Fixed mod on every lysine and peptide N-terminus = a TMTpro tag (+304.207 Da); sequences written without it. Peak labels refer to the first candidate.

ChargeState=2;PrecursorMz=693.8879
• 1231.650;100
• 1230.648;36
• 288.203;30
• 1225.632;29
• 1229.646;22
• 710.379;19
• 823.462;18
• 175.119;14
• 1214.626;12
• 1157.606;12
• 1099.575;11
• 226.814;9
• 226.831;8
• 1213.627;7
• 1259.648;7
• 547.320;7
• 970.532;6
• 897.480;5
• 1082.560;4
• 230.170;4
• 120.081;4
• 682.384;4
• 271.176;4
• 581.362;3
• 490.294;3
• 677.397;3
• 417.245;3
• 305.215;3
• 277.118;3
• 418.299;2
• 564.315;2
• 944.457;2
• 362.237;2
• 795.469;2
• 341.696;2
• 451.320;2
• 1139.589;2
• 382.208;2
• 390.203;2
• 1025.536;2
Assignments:
ion	m/z
y1	175.119
y2	288.203
y3	417.245
y4	564.315
y5	677.397
y7	897.480
y8	1025.536
b1	362.237
b2	490.294
b3	547.320
b4	710.379
b5	823.462
b6	970.532
b7	1099.575
y2-17	271.176
a4	682.384
a5	795.469
int(LFE)	390.203
imm. F	120.081
tag ion	305.215
Peptide call: GQGYLFELR (0.99)
Mods: only the fixed ones
Formula: C58[13C]7H100N14[15N]2O17
Calculated mass: 1385.7628 Da
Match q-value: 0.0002
Measured neutral mass: 1385.761 Da

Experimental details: The proteins had been digested by trypsin. These spectra were measured on Orbitrap Fusion Lumos.